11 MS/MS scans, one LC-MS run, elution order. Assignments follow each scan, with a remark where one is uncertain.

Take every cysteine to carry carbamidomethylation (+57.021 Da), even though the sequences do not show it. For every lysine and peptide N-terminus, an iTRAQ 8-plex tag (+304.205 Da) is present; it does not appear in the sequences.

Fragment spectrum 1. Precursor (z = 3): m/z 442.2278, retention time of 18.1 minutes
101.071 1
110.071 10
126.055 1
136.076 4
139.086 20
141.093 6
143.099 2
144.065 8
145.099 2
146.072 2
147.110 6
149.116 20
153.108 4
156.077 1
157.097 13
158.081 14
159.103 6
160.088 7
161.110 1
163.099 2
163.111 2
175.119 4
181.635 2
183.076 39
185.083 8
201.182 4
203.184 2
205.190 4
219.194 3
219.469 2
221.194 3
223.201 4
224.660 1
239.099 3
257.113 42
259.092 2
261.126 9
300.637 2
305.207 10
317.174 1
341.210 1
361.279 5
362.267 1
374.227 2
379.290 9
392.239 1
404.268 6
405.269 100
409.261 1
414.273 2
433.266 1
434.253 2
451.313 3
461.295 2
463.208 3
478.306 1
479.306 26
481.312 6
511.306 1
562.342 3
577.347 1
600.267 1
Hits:
1. SLGYHQCR, 40%
Annotated peaks: immonium H = 110.071 | immonium Y = 136.076 | y1 = 175.119 | b3 = 562.342 | y3 = 463.208 | y4++ = 300.637 | y4 = 600.267 | b1 = 392.239 | immonium Q = 101.071

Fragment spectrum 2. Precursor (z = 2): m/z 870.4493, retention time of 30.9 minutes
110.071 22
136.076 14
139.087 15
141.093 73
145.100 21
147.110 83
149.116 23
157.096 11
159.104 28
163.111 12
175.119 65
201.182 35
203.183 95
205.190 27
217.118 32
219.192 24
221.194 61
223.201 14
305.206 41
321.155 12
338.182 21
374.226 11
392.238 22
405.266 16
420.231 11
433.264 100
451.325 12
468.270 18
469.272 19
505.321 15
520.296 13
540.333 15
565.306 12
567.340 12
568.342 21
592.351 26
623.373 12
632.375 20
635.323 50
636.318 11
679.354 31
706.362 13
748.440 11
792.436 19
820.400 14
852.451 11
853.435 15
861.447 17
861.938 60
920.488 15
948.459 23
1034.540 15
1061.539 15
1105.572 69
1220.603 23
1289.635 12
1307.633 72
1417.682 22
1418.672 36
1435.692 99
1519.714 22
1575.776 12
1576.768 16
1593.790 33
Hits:
1. QSDANQINNLYR, 99%
Error: -3.7 ppm
Annotated peaks: b1 = 433.264 | y11 = 1307.633 | y9 = 1105.572 | y1 = 175.119 | precursor-NH3++ = 861.938 | b3 = 635.323 | y5 = 679.354 | b6 = 948.459 | y10 = 1220.603 | y2 = 338.182 | y6 = 792.436 | precursor-H2O++ = 861.447 | y7 = 920.488 | y8 = 1034.540 | b7 = 1061.539 | b5 = 820.400 | immonium Y = 136.076 | b2 = 520.296 | b4 = 706.362 | y2-NH3 = 321.155 | y4 = 565.306 | b9 = 1289.635

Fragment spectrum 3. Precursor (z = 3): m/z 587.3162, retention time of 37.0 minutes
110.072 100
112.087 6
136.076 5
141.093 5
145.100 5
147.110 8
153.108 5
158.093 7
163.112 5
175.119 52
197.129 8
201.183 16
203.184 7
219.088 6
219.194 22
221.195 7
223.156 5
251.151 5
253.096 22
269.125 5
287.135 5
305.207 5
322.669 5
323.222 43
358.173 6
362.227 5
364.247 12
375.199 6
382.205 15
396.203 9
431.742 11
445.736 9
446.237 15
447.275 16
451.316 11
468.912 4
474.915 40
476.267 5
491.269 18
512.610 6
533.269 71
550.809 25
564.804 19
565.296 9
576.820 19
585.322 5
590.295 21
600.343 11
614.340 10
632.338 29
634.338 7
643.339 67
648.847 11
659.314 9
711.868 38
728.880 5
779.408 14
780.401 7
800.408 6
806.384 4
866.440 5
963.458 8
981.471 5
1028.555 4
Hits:
1. Q[-17.0265]LIHDSFVSAAER, 70%
Annotated peaks: immonium H = 110.072 | y5 = 533.269 | y1 = 175.119 | y6 = 632.338 | int(HD) = 253.096 | b7++ = 564.804 | b6++ = 491.269 | y4 = 446.237 | y7 = 779.408 | b9-H2O++ = 648.847 | b8++ = 614.340 | y9-H2O = 963.458 | y1-NH3 = 158.093 | y3-NH3 = 358.173 | y3 = 375.199 | immonium R-NH3 = 112.087 | int(IH) = 251.151 | y8 = 866.440 | y9 = 981.471 | int(IH-CO) = 223.156 | y2-NH3 = 287.135

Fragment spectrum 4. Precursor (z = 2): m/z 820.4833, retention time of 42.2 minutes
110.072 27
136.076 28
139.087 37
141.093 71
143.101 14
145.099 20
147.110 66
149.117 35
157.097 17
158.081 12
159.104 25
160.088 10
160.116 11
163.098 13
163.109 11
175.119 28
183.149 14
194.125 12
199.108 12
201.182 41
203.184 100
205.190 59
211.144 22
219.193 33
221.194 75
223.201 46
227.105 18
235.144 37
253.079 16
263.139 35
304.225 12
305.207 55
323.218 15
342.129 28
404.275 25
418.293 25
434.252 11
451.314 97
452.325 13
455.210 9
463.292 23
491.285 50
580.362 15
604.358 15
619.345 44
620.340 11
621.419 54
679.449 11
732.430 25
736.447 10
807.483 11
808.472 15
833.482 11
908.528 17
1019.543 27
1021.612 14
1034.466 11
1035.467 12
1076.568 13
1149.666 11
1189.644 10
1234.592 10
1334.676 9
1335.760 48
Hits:
1. WQLTADGIK, 99%
Error: -2.1 ppm
Annotated peaks: y1 = 451.314 | y3 = 621.419 | b1 = 491.285 | b2 = 619.345 | b6 = 1019.543 | b3 = 732.430 | a1 = 463.292 | y6 = 908.528 | y7 = 1021.612 | b7 = 1076.568 | y8 = 1149.666 | b4 = 833.482 | y5 = 807.483 | y4 = 736.447 | b8 = 1189.644

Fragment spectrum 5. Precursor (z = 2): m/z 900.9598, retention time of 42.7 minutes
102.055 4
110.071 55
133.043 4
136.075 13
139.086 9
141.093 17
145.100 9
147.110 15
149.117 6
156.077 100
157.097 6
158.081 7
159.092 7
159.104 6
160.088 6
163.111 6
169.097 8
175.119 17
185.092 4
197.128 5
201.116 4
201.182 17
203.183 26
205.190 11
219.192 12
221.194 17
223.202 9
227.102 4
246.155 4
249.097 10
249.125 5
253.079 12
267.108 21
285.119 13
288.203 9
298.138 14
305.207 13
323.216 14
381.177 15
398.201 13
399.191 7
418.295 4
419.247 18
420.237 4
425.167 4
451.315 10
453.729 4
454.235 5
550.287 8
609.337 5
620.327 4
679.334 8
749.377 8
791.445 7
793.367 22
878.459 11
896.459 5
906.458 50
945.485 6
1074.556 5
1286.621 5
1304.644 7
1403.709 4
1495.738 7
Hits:
1. NMENLPAETVLEH, 99%
Error: +1.1 ppm
Annotated peaks: y1 = 156.077 | immonium H = 110.071 | b5 = 906.458 | b4 = 793.367 | y2-H2O = 267.108 | b1 = 419.247 | int(PAE) = 298.138 | y2 = 285.119 | y3 = 398.201 | b2 = 550.287 | int(PA) = 169.097 | b3 = 679.334 | b9 = 1304.644 | b9-H2O = 1286.621 | b7 = 1074.556 | b10 = 1403.709 | immonium E = 102.055

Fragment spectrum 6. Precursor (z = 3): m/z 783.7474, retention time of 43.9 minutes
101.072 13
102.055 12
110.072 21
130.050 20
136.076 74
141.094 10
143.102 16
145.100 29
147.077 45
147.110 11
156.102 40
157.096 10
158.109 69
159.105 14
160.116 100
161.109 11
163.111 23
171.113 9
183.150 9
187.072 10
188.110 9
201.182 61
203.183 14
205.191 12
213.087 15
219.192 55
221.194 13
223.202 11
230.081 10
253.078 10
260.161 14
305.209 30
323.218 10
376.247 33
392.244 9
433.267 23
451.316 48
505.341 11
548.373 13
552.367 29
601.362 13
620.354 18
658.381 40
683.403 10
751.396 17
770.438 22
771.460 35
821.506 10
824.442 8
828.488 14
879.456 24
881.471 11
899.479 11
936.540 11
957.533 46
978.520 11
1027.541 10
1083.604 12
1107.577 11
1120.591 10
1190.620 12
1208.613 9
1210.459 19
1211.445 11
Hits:
1. SLN[+0.9840]MQVETIQESMTK via the M+1 peak, 90%
Annotated peaks: y1 = 451.316 | y2 = 552.367 | b5 = 879.456 | y4 = 770.438 | b3 = 620.354 | b4 = 751.396 | immonium Q = 101.072 | immonium E = 102.055 | y5-H2O = 881.471 | b6 = 978.520 | b7 = 1107.577 | y5 = 899.479 | y6 = 1027.541 | y3 = 683.403 | b1 = 392.244 | b8 = 1208.613

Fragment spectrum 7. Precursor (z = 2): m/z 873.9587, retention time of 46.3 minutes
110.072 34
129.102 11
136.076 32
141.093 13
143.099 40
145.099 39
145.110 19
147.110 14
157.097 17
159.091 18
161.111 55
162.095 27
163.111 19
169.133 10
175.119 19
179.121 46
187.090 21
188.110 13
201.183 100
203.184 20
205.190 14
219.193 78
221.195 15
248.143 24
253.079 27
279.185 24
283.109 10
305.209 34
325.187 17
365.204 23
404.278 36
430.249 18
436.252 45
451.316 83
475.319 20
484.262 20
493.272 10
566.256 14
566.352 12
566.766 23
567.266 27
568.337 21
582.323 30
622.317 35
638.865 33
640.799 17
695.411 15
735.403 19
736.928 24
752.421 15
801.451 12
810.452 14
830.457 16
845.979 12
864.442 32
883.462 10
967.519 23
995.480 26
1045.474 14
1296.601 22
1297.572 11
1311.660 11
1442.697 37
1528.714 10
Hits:
1. MGEIEMWDK, 99%
Error: +5.0 ppm
Annotated peaks: y1 = 451.316 | b1 = 436.252 | b3 = 622.317 | whole tag = 305.209 | b5 = 864.442 | b6 = 995.480 | b8 = 1296.601 | b4 = 735.403 | immonium W = 159.091 | y3 = 752.421 | y2 = 566.352 | y8 = 1311.660 | b2 = 493.272 | y4 = 883.462

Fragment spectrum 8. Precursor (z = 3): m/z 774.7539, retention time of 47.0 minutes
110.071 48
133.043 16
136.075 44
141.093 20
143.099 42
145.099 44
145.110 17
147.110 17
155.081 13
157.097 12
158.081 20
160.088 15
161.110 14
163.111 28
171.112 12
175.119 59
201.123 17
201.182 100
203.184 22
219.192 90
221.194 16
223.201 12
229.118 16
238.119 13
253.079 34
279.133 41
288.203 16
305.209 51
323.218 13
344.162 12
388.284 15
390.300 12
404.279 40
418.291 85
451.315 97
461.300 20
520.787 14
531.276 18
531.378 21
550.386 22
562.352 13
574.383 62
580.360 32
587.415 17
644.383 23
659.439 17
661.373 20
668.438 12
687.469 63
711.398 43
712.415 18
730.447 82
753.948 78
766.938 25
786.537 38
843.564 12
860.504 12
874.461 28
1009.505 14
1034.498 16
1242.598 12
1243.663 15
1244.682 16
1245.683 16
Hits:
1. VGLIVGTGTNACYMEK via the M+1 peak, 98%
Annotated peaks: y1 = 451.315 | b4 = 687.469 | b3 = 574.383 | whole tag = 305.209 | immonium Y = 136.075 | y3 = 711.398 | b1 = 404.279 | b5 = 786.537 | y2 = 580.360 | y4 = 874.461 | b2 = 461.300 | y5 = 1034.498 | immonium C(cam) = 133.043 | y2-H2O = 562.352 | b6 = 843.564

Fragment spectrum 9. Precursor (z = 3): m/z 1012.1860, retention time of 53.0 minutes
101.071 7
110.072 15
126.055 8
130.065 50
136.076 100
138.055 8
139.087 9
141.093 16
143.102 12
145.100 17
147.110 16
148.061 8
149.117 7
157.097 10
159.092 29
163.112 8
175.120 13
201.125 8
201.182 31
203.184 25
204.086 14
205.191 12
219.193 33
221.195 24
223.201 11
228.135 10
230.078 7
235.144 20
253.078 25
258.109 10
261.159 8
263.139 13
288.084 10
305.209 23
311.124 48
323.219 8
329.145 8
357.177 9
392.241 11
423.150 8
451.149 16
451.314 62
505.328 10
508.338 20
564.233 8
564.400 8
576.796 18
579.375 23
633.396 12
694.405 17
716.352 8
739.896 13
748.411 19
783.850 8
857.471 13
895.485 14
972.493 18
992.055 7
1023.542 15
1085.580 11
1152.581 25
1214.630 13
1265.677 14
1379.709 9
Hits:
1. SIQDFQELNVDNIELN[+0.9840]YDAGK, 99%
Error: -1.0 ppm
Annotated peaks: immonium Y = 136.076 | y1 = 451.314 | b7 = 1152.581 | y3 = 579.375 | y2 = 508.338 | b4 = 748.411 | y6 = 972.493 | y4 = 694.405 | b6 = 1023.542 | b5 = 895.485 | b8 = 1265.677 | y5 = 857.471 | y8 = 1214.630 | b3 = 633.396 | b1 = 392.241 | y7 = 1085.580 | b2 = 505.328 | int(IQD) = 357.177 | b9 = 1379.709 | int(NVD) = 329.145 | immonium Q = 101.071

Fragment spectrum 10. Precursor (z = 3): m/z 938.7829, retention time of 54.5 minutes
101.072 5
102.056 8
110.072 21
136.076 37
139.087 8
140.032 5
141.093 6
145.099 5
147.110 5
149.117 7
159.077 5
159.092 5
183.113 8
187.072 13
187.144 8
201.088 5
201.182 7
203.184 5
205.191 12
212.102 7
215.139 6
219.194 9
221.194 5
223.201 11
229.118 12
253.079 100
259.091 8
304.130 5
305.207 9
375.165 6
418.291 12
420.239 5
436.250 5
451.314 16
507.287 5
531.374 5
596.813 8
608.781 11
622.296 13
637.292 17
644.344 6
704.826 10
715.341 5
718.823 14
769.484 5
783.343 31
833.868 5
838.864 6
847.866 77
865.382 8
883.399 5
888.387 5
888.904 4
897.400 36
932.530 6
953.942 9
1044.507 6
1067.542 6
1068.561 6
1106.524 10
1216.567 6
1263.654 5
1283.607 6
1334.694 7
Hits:
1. MAHGDLDGDGYEEVIVAGYTIGEV, 90%
Error: -3.7 ppm
Annotated peaks: b13++ = 847.866 | immonium Y = 136.076 | b14++ = 897.400 | b12++ = 783.343 | immonium H = 110.072 | b10++ = 637.292 | b11++ = 718.823 | int(GE) = 187.072 | y2-H2O = 229.118 | b9++ = 608.781 | b15++ = 953.942 | int(EE) = 259.091 | immonium E = 102.056 | int(TI-CO) = 187.144 | b13-H2O++ = 838.864 | b7 = 1044.507 | b3 = 644.344 | int(TI) = 215.139 | b2 = 507.287 | b14-H2O++ = 888.387 | int(GE-CO) = 159.077 | b1 = 436.250

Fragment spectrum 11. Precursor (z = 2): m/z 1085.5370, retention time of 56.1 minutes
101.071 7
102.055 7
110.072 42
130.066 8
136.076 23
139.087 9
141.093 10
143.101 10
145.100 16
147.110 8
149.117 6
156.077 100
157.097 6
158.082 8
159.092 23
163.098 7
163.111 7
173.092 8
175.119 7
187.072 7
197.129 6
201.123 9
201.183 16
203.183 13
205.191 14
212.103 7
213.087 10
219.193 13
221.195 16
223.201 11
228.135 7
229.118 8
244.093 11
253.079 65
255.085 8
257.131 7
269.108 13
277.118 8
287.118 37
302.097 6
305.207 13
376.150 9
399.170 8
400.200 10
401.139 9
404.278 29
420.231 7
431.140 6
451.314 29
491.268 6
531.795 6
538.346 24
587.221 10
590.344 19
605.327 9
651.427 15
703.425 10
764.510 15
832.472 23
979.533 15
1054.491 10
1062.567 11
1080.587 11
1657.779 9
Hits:
1. VGELEFTFEGEDILMH, 99%
Error: -0.6 ppm
Annotated peaks: y1 = 156.077 | immonium H = 110.072 | y2 = 287.118 | b1 = 404.278 | b5 = 832.472 | b3 = 590.344 | b6 = 979.533 | y2-H2O = 269.108 | b7 = 1080.587 | b7-H2O = 1062.567 | b4 = 703.425 | y3 = 400.200 | b12 = 1657.779 | immonium E = 102.055 | int(GED) = 302.097 | int(EGED) = 431.140

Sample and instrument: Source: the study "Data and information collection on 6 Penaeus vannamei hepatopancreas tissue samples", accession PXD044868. The sample was prepared from Penaeus vannamei. Digestion protease: trypsin. Instrument used: Q Exactive HF.